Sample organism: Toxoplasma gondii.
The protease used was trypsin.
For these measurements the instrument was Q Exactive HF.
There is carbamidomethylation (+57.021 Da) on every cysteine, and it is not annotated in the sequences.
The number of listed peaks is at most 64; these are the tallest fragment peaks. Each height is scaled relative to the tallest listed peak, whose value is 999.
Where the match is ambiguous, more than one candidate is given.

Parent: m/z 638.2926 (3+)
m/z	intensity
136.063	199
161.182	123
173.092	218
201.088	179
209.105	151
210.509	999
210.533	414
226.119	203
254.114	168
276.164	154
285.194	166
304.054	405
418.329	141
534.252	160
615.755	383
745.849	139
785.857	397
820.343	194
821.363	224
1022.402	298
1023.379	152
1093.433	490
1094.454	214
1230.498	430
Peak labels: 276.164 = y2 +TR, 534.252 = y4 +EE, 820.343 = y7 +NGD, 1022.402 = y9 +SD, 1093.433 = y10 +A, 1230.498 = y11 +H, 615.755 = y11 2+, 785.857 = y15 2+, 821.363 = y16 2+ +A, 201.088 = b2 +EA, 254.114 = b3-H2O, 173.092 = a2, 209.105 = internal HA
Possible identities:
- EAAAGAIVHASDNGDEETR - 99%
Theoretical neutral mass: 1911.8559 Da
Mass error: +0.1 ppm
Protein: FUSE-binding protein 2 / KH-type splicing regulatory protein (FUBP2, A0A125YI48)
Protein positions: 818-836
Taxon: Toxoplasma gondii
Measured neutral mass: 1911.856 Da